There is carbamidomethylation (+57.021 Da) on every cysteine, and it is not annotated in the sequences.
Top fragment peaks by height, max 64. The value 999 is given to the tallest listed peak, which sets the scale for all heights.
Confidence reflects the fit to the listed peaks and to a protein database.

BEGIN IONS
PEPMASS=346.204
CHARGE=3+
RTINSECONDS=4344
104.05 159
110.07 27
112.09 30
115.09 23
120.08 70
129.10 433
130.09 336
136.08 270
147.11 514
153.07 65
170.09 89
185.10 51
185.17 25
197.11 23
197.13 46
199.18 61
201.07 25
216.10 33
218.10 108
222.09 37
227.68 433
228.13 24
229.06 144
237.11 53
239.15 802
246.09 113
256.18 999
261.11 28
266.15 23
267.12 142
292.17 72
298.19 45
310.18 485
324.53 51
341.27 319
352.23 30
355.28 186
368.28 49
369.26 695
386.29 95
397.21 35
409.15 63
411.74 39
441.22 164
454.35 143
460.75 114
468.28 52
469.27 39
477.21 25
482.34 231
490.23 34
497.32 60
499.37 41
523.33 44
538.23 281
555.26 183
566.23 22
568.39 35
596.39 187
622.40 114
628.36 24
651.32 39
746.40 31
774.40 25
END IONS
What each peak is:
  147.11 y1 +K
  310.18 y2 +Y
  441.22 y3 +M
  555.26 y4 +N
  469.27 y7 2+ +RII
  256.18 b2 +VR
  369.26 b3 +I
  482.34 b4 +I
  596.39 b5 +N
  129.10 y1-H2O
  130.09 y1-NH3
  292.17 y2-H2O
  538.23 y4-NH3
  651.32 y5-NH3
  460.75 y7-NH3 2+
  239.15 b2-NH3
  120.08 b2-NH3 2+
  352.23 b3-NH3
  341.27 a3
  454.35 a4
  568.39 a5
  218.10 int(NM-CO)
  228.13 int(IN)
  246.09 int(NM)
  409.15 int(NMY)
  497.32 int(RIIN)
  104.05 imm M
  112.09 imm R-NH3
  136.08 imm Y
Plausible peptides:
1) VRIINMYK - high
Modified residues: none; Chemical formula: C47H81N13O11S; Calculated mass: 1035.5899 Da; Bond coverage: 7 of 7; Observed mass: 1035.590 Da; Order not shown by the fragments: none

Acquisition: The origin of the sample is Homo sapiens. Digest: trypsin. Method used for fragmentation: HCD.